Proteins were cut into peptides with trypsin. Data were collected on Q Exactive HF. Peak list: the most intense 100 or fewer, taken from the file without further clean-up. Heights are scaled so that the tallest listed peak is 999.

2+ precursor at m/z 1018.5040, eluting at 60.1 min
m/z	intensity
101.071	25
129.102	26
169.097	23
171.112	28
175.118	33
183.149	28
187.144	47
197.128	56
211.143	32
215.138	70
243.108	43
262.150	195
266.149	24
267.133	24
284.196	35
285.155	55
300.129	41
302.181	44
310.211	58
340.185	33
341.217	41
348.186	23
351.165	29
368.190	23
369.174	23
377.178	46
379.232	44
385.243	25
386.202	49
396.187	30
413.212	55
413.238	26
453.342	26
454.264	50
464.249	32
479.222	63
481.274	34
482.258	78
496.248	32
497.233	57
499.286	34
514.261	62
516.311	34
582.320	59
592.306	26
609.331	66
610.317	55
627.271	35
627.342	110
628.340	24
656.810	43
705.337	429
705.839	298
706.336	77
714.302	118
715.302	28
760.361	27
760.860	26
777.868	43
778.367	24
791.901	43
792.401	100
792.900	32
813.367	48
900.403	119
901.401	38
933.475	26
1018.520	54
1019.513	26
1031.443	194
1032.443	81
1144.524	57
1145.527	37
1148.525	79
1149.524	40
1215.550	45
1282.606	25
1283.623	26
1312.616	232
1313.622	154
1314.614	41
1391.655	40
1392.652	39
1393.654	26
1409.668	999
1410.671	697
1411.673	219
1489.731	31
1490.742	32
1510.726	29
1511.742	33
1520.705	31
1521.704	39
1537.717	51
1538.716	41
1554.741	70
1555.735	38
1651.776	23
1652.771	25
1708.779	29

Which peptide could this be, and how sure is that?
ITLGNQPPAIMSVSSYDSR (prob. 90%)

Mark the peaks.
175.118 is y1, 262.150 is y2, 377.178 is y3, 627.271 is y5, 714.302 is y6, 813.367 is y7, 900.403 is y8, 1031.443 is y9, 1144.524 is y10, 1312.616 is y12, 656.810 is y12^2, 1409.668 is y13, 705.337 is y13^2, 1537.717 is y14, 1651.776 is y15, 1708.779 is y16, 215.138 is b2, 385.243 is b4, 499.286 is b5, 627.342 is b6, 1391.655 is y13-18, 1520.705 is y14-17, 760.361 is y14-18^2, 197.128 is b2-18, 310.211 is b3-18, 481.274 is b5-18, 482.258 is b5-17, 609.331 is b6-18, 610.317 is b6-17, 187.144 is a2, 169.097 is PA internal, 243.108 is NQ internal, 266.149 is PPA internal, 285.155 is LGN internal, 300.129 is GNQ internal, 379.232 is PPAI internal, 386.202 is TLGN internal, 413.212 is LGNQ internal, 101.071 is imm Q, 628.340 is b6 isotope, 705.839 is y13^2 isotope, 706.336 is y13^2 2nd isotope, 715.302 is y6 isotope, 760.860 is y14-18^2 isotope, 901.401 is y8 isotope, 1032.443 is y9 isotope, 1145.527 is y10 isotope, 1313.622 is y12 isotope, 1314.614 is y12 2nd isotope, 1392.652 is y13-18 isotope, 1393.654 is y13-18 2nd isotope, 1410.671 is y13 isotope, 1411.673 is y13 2nd isotope, 1521.704 is y14-17 isotope, 1538.716 is y14 isotope, 1652.771 is y15 isotope
Likely co-fragmented peptide: AVIELTDSNFEKEVLNSK [z=2] - 171.112 is b2, 284.196 is b3, 348.186 is y3, 413.238 is b4, 1510.726 is y13